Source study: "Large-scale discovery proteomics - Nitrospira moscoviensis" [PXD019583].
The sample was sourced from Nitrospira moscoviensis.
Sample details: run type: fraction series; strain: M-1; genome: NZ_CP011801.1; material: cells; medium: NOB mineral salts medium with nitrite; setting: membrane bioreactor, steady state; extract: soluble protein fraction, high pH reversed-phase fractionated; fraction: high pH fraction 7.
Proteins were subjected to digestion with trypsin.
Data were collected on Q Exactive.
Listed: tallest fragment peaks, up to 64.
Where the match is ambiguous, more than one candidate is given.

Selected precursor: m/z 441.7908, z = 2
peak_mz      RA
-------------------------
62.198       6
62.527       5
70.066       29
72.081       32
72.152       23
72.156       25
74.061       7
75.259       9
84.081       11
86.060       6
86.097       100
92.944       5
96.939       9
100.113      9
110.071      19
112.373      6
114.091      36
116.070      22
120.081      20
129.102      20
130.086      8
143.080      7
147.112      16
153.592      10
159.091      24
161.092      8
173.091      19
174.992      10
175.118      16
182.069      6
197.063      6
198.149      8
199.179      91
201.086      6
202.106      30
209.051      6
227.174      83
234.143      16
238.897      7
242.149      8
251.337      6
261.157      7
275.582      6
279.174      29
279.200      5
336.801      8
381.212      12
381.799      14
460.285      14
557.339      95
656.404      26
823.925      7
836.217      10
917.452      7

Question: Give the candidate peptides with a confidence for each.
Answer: ILVPSVVR
Certainty: very strong, 99%
Not ruled out: none found

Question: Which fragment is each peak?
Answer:
imm. L/I	86.097
y(5)	557.339
a(2)	199.179
b(2)	227.174
imm. V	72.081
y(5)^2	279.174
imm. P	70.066
y(6)	656.404
y(1)	175.118
y(4)	460.285

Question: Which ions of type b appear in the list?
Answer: b2.

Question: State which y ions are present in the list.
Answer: y1, y4, y5 and y6.

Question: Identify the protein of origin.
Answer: Phospholipase D Active site motif family protein (cls, A0A0K2GBV4), residues 312 to 319.